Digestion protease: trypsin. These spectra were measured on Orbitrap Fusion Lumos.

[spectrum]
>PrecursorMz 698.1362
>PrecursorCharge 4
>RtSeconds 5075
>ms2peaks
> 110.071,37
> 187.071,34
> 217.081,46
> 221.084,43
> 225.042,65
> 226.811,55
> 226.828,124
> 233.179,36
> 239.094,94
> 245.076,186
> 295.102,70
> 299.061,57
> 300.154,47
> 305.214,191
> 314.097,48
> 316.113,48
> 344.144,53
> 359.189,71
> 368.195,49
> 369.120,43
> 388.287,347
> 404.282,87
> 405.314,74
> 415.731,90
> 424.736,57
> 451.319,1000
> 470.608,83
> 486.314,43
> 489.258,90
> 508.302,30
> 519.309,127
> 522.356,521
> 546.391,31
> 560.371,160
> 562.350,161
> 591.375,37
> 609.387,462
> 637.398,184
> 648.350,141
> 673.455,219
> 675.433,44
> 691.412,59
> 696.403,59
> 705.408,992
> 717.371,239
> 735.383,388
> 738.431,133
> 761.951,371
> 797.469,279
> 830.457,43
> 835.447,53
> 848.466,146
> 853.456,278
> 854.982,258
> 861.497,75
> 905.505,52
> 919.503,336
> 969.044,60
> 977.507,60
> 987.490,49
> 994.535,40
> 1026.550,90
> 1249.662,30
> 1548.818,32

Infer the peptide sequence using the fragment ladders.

The precursor at m/z 698.1362 with charge 4+ has a neutral mass of 2788.516 Da.

In the y series, reading runs from the C-terminus and begins at water plus a proton (19.018):
y1 451.319: +432.301 = K(+304.21)
y2 522.356: +71.037 = A
y3 609.387: +87.031 = S
y4 738.431: +129.044 = E
y5 853.456: +115.025 = D
Whole peptide (MH+) minus the last y ion: 1936.07 = an open gap

b ladder (N-terminus first), start = proton (1.007):
b1 404.282: +403.275 = V with the terminal +304.21
b2 519.309: +115.027 = D
b3 648.350: +129.041 = E
b4 735.383: +87.033 = S
b5 848.466: +113.083 = L/I
b6 977.507: +129.041 = E

Across the two ladders, b 977.507 to the complement of y 853.456: 959.57 = an open gap

These singly charged ions give only part of the sequence: (+304.21)-VDESLE<gap 959.57>DESAK(+304.21). L = Leu or Ile.

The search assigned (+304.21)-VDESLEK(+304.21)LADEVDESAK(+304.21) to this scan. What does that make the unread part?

959.57: K(+304.21)LADEV, 959.561 by calculation
Whole peptide: calculated 2788.516 Da, measured 2788.516.

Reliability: near certain
Peak identities: [(451.319, "y1"), (705.408, "b7^2"), (522.356, "y2"), (609.387, "y3"), (735.383, "b4"), (761.951, "b8^2"), (919.503, "b11^2"), (797.469, "b9^2"), (853.456, "y5"), (854.982, "b10^2"), (717.371, "b4-18"), (305.214, "cleaved tag"), (245.076, "int(DE)"), (562.350, "int(EK(+304.21))"), (848.466, "b5"), (648.350, "b3"), (738.431, "y4"), (519.309, "b2"), (1026.550, "b13^2"), (404.282, "b1"), (969.044, "b12^2"), (977.507, "b6"), (696.403, "b7-18^2"), (835.447, "y5-18"), (344.144, "int(DEV)"), (316.113, "int(ADE)"), (300.154, "int(LAD)"), (217.081, "int(ES)"), (675.433, "int(LEK(+304.21))"), (830.457, "b5-18"), (591.375, "y3-18"), (187.071, "int(AD)"), (546.391, "int(K(+304.21)L)")]